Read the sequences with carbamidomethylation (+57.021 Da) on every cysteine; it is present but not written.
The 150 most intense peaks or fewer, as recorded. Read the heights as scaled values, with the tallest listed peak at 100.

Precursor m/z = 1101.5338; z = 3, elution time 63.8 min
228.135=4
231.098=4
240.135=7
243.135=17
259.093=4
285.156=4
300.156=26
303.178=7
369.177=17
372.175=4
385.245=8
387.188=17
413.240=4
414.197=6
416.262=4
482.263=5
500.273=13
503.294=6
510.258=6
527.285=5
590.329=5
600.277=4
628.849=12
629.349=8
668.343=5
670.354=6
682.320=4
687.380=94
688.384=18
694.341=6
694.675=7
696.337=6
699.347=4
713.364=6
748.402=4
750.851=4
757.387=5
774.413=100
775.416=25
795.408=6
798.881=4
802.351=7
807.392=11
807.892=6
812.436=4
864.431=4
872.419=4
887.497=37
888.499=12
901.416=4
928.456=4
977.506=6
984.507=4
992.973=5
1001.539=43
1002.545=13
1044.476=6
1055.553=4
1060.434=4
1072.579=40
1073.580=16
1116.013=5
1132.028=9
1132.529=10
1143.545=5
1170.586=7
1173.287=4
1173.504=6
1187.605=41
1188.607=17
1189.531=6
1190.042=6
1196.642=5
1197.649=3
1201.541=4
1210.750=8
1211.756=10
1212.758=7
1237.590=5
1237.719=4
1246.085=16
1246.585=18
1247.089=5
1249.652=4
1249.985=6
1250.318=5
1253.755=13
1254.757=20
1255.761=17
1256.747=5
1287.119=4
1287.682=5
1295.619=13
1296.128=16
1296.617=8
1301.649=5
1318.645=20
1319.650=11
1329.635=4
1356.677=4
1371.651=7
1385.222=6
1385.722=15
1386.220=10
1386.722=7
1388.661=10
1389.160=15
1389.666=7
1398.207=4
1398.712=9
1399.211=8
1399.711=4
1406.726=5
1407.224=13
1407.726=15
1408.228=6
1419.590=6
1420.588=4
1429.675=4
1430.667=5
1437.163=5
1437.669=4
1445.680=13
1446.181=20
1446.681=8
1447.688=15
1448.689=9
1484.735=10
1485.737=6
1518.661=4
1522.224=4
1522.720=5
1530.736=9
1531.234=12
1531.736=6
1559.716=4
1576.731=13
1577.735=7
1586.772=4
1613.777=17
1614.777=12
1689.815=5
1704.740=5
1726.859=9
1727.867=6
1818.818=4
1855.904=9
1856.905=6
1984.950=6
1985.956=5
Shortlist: {"IEGLNWVLDRCQELEEMDANLSPSSLQR": 0.99}
Formula: C139H224N40O49S2
Theoretical neutral mass: 3301.5707 Da
Share of listed intensity explained: 71%
Cleavages seen: 24 of 27
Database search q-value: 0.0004
From protein: Uncharacterized protein (NITINOP_0868, A0A0S4KN20)
Stretches of unproven order: I1-E2, L8-D9, Q27-R28
Labelled peaks: y7 774.413, y6 687.380, y9 1001.539, y11 1187.605, y10 1072.579, y8 887.497, b3 300.156, y7 isotope 775.416, y12 1318.645, y24^2+ isotope 1446.181, y6 isotope 688.384, y21^2+ isotope 1246.585, b13 1613.777, b2 243.135, y11 isotope 1188.607, y10 isotope 1073.580, y22^2+ isotope 1296.128, y21^2+ 1246.085, y23^2+ isotope 1389.160, y13 1447.688, y22^2+ 1295.619, y14 1576.731, y24^2+ 1445.680, y9 isotope 1002.545, y8 isotope 888.499, y26^2+ isotope 1531.234, b13 isotope 1614.777, y12 isotope 1319.650, b13^2+ 807.392, y23^2+ 1388.661, y19^2+ isotope 1132.529, b12 1484.735, y19^2+ 1132.028, y13 isotope 1448.689, b15 1855.904, y26^2+ 1530.736, b14 1726.859, a4 385.245, y24^2+ 2nd isotope 1446.681, y23^2+ 2nd isotope 1389.666, y14 isotope 1577.735, y11-NH3 1170.586, y2 303.178, b15 isotope 1856.905, b7-NH3 795.408, y26^2+ 2nd isotope 1531.736, b6 713.364, b14 isotope 1727.867, b13^2+ isotope 807.892, y6-NH3 670.354, b6-NH3 696.337, b12 isotope 1485.737, y4 503.294, internal EGLN 414.197, b5-NH3 510.258, b16 1984.950, b16 isotope 1985.956, y5 590.329, y26-NH3^2+ isotope 1522.720, y21^2+ 2nd isotope 1247.089, b5 527.285, y15 1689.815, b16^2+ 992.973, y13-NH3 1430.667, b10 1196.642, b18^2+ 1116.013, y7-NH3 757.387, y24-NH3^2+ 1437.163, b7 812.436, y16-NH3^2+ 901.416, b4 413.240, internal LN 228.135, b15^2+ 928.456, y9-NH3 984.507, y24-NH3^2+ isotope 1437.669, b13-NH3^2+ 798.881, internal GLN 285.156, internal EE-CO 231.098, y10-NH3 1055.553, internal ELE 372.175, internal EE 259.093, b11 1356.677, y3 416.262, y14-NH3 1559.716, y13-H2O 1429.675, y26-NH3^2+ 1522.224, b10 isotope 1197.649

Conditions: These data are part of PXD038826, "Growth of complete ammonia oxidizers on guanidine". Origin (species): Candidatus Nitrospira inopinata. Enzyme used for proteolysis: trypsin. The peptide ions were fragmented by HCD; the mass spectrometer was Q Exactive HF.